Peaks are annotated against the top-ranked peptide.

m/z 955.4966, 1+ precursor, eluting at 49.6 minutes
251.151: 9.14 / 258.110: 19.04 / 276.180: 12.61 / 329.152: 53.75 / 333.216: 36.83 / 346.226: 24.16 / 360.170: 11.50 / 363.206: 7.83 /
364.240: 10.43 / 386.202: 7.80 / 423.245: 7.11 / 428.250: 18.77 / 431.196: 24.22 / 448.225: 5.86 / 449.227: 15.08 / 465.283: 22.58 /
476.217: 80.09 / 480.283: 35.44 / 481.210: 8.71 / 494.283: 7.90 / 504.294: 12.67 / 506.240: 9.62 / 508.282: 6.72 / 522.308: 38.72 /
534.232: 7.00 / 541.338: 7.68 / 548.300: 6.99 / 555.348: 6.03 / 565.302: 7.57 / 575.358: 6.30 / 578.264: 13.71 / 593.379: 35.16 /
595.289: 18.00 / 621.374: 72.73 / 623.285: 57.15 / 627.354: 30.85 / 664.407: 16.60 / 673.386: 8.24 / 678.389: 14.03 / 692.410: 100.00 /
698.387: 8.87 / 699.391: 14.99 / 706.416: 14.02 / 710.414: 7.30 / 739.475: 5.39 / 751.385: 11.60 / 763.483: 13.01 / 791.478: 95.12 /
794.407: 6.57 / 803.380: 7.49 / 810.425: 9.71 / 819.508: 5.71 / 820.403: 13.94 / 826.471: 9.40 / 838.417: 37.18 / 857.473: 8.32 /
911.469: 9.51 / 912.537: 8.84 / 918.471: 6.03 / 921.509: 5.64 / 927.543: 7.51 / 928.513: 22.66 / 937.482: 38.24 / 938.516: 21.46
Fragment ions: 333.216 -> y3 +KSV, 480.283 -> y4 +F, 627.354 -> y5 +F, 698.387 -> y6 +A, 258.110 -> b3 +DAA, 329.152 -> b4 +A, 476.217 -> b5 +F, 623.285 -> b6 +F, 751.385 -> b7 +K, 838.417 -> b8 +S, 820.403 -> b8-H2O, 448.225 -> a5, 595.289 -> a6, 810.425 -> a8, 937.482 -> parent-H2O, 363.206 -> FKS internal, 423.245 -> FFK internal, 494.283 -> AFFK internal
Proposed peptide: DAAAFFKSV (prob. 0.99)
Molecular formula: C45H66N10O13; Calculated monoisotopic mass: 954.4811 Da; Precursor mass error: +8.6 ppm; Intensity explained: 37%; Cleavages seen: 6 of 8; From protein: Sodium/hydrogen exchanger 7 (SLC9A7, Q96T83); Residues: 316-324

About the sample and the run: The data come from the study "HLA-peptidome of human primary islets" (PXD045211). In terms of species, the sample is from Homo sapiens. The peptides under study were measured in the absence of a protease digestion step. Spectra were acquired on timsTOF SCP.